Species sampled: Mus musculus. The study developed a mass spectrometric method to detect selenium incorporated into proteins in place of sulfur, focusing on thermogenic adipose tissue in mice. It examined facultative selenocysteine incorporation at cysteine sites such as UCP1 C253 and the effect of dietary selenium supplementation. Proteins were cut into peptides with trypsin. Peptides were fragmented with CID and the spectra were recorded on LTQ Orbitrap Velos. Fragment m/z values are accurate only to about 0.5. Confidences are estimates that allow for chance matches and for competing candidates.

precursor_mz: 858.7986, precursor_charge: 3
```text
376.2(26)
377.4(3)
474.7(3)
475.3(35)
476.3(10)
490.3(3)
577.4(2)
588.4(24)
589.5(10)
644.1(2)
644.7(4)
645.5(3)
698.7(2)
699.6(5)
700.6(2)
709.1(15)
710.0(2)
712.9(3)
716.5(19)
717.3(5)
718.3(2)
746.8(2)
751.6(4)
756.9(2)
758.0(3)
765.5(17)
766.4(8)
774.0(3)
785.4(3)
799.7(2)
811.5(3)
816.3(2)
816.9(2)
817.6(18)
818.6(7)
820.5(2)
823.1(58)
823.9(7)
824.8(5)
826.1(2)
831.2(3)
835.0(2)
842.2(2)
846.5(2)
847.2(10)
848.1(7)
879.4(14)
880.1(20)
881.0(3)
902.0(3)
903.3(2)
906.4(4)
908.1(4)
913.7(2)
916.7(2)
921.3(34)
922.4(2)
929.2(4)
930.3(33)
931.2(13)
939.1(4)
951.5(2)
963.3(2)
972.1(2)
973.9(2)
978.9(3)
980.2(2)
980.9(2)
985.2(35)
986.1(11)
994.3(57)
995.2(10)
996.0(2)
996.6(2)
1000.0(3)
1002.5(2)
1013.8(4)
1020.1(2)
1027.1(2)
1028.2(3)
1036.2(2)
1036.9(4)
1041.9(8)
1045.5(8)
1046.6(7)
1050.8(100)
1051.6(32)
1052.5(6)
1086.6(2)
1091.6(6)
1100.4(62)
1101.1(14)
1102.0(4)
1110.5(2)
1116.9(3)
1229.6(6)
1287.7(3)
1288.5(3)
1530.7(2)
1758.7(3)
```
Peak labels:
y1: 376.2
y1 M+1: 377.4
y2: 475.3
y2 M+1: 476.3
y3: 588.4
y3 M+1: 589.5
b9^2: 709.1
y4: 716.5
y4 M+1: 717.3
b10^2: 765.5
y5: 817.6
y5 M+1: 818.6
b11^2: 823.1
b12^2: 879.4
b13^2: 930.3
b14-18^2: 985.2
b14^2: 994.3
b15-18^2 or b15-17^2: 1041.9
y7: 1045.5
y7 M+1: 1046.6
b15^2: 1050.8
b16^2: 1100.4
Rank 1: [TMT6plex]-IPHFGYC[Nethylmaleimide]DEIDLTQLVK[TMT6plex] [99%]
Elemental formula: C113[13C]8H186N24[15N]2O33S
Theoretical neutral mass: 2573.3605 Da
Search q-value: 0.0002
Measured neutral mass: 2573.374 Da
Residues whose order the peaks leave open: I1-E9